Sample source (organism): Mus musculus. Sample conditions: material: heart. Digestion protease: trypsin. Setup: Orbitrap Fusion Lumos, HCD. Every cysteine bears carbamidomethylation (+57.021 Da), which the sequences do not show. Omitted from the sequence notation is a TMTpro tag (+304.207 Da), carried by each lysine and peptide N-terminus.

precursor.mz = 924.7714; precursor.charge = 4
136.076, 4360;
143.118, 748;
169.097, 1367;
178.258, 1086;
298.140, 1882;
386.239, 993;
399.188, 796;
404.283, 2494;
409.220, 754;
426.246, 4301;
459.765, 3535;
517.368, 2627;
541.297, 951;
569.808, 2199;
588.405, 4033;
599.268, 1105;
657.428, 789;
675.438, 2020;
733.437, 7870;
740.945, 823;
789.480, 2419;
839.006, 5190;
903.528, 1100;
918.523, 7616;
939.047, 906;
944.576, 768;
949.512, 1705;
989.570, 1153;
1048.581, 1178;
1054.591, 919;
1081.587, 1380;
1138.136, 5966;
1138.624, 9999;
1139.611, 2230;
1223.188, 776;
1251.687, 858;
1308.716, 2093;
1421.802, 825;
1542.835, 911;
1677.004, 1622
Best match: VLASNEYGIGLPAETAEPVKVSEPPLPPGR (prob. 0.99)
PTMs: only the fixed ones | Error: +3.6 ppm | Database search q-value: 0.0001 | Protein's organism: Mus musculus | Precursor neutral mass: 3695.056 Da | Stretches of unproven order: G8-I9, P12-E14, P18-V19, S22-E23, P24-L26, P27-R30
Fragment matches:
136.076, 4360 <Imm-Y>;
143.118, 748 <?>;
169.097, 1367 <int PA>;
178.258, 1086 <?>;
298.140, 1882 <int PAE>;
386.239, 993 <?>;
399.188, 796 <int PAET>;
404.283, 2494 <b1>;
409.220, 754 <y4-NH3>;
426.246, 4301 <y4>;
459.765, 3535 <?>;
517.368, 2627 <b2>;
541.297, 951 <?>;
569.808, 2199 <?>;
588.405, 4033 <b3>;
599.268, 1105 <int PAETAE>;
657.428, 789 <b4-H2O>;
675.438, 2020 <b4>;
733.437, 7870 <y7>;
740.945, 823 <y11++>;
789.480, 2419 <b5>;
839.006, 5190 <y13++>;
903.528, 1100 <y14++>;
918.523, 7616 <b6>;
939.047, 906 <y15++>;
944.576, 768 <int PVKVSE>;
949.512, 1705 <y9>;
989.570, 1153 <y16++>;
1048.581, 1178 <y10>;
1054.591, 919 <?>;
1081.587, 1380 <b7>;
1138.136, 5966 <y19++>;
1138.624, 9999 <?>;
1139.611, 2230 <?>;
1223.188, 776 <y21++>;
1251.687, 858 <b9>;
1308.716, 2093 <b10>;
1421.802, 825 <b11>;
1542.835, 911 <?>;
1677.004, 1622 <y13>